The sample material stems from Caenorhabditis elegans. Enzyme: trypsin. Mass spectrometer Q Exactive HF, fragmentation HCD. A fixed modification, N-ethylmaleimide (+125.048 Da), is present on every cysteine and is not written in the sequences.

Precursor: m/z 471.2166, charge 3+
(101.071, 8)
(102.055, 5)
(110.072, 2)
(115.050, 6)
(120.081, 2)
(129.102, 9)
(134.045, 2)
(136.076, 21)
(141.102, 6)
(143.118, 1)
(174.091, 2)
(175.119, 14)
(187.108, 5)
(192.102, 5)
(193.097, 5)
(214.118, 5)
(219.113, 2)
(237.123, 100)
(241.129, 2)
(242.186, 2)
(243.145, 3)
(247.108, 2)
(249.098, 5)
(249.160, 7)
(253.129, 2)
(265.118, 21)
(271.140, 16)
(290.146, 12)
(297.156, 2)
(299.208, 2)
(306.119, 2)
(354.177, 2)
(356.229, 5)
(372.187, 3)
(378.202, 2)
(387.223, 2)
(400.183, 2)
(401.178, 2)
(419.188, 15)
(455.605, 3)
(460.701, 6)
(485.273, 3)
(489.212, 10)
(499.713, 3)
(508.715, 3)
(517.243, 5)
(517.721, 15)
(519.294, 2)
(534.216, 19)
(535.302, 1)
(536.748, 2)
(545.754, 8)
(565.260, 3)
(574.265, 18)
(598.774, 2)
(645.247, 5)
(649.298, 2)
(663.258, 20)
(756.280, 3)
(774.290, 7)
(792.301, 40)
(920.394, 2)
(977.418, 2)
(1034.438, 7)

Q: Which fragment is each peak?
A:
175.119  y1 +R
290.146  y2 +D
419.188  y3 +E
534.216  y4 +D
663.258  y5 +E
792.301  y6 +E
1034.438  y7 +K[GG]
517.721  y7^2
574.265  y8^2 +L
265.118  b2 +TY
378.202  b3 +L
401.178  y3-H2O
645.247  y5-H2O
774.290  y6-H2O
508.715  y7-H2O^2
565.260  y8-H2O^2
247.108  b2-H2O
237.123  a2
354.177  internal K[GG]E-H2O
356.229  internal LK[GG]
372.187  internal K[GG]E
485.273  internal LK[GG]E
519.294  internal YLK[GG]
102.055  immonium E
136.076  immonium Y

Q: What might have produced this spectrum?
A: TYLK[GG]EEDEDR (prob. 99%)

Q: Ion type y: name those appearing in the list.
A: y1, y2, y3, y4, y5, y6, y7 and y8.

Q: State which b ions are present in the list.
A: b2 and b3.

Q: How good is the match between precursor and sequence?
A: Calculation gives m/z 471.2160, hence an error of +1.2 ppm.